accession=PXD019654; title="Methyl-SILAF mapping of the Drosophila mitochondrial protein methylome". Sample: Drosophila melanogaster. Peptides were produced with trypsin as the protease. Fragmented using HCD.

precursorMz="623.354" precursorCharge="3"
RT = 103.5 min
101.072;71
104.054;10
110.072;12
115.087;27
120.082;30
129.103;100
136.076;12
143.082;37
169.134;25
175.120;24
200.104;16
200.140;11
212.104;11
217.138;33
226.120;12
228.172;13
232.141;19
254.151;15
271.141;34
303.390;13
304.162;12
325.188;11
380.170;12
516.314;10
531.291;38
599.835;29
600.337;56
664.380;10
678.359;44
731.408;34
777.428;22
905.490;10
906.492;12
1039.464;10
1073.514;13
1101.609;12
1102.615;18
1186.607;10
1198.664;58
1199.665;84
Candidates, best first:
1. AAQATVKPPVQVFGLEGR (confidence 99%)
Calculated mass: 1867.0316 Da
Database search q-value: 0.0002
Neutral mass: 1867.040 Da
Ion assignments: y1 (175.120), y2 (232.141), y5 (531.291), y6 (678.359), y7 (777.428), y8 (905.490), y10 (1101.609), y11 (1198.664), y11(2+) (599.835), b2 (143.082), b3 (271.141), a2 (115.087), internal PVQ (325.188), imm(Q) (101.072), imm(F) (120.082), y11+i (1199.665)